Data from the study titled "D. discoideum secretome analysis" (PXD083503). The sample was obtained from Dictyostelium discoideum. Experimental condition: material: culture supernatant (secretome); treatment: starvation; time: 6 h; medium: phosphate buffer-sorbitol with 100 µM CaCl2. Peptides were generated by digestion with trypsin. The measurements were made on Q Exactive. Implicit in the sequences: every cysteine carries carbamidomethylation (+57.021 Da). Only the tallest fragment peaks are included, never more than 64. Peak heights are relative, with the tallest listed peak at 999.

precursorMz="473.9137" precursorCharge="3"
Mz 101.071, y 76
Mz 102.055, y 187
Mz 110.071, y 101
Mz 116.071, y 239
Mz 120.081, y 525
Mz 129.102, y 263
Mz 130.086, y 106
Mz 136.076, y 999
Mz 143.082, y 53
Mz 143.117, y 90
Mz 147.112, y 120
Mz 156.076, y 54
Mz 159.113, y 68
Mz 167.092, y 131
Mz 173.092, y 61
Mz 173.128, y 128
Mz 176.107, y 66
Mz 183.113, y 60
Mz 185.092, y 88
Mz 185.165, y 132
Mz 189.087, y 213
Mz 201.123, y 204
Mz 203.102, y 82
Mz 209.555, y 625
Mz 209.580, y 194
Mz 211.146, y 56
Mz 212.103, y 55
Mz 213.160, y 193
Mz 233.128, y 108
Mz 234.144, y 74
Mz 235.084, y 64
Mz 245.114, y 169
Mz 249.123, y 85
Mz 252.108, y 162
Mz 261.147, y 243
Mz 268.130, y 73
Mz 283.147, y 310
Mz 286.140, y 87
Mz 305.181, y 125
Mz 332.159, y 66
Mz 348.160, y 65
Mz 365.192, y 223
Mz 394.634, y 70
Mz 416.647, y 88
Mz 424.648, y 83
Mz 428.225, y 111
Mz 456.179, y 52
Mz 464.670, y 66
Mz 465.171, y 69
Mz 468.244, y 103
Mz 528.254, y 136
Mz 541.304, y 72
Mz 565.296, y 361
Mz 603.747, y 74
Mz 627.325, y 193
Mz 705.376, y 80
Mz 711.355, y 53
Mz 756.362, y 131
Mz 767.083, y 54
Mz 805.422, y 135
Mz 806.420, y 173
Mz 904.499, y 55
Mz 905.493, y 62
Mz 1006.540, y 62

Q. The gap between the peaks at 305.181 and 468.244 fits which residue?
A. With a residue mass of 163.063, tyrosine (Y) matches the gap of 163.063.

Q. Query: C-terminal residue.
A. K = lysine.

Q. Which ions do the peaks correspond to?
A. {"102.055": "Imm-E", "110.071": "Imm-H", "129.102": "y1-H2O", "130.086": "y1-NH3", "136.076": "Imm-Y", "147.112": "y1", "234.144": "y2", "235.084": "b2-NH3", "252.108": "b2", "283.147": "y5(2+)", "305.181": "y3", "332.159": "int PYA", "365.192": "b3", "428.225": "b7(2+)", "468.244": "y4", "528.254": "b4", "565.296": "y5", "627.325": "b5", "756.362": "b6"}

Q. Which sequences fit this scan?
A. NHIYVEVPYASK (99%)

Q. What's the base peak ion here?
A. The annotation at m/z 136.076 is Imm-Y, which stands for the immonium ion of tyrosine.

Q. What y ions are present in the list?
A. y1, y2, y3, y4 and y5.

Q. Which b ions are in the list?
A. b2, b3, b4, b5, b6 and b7.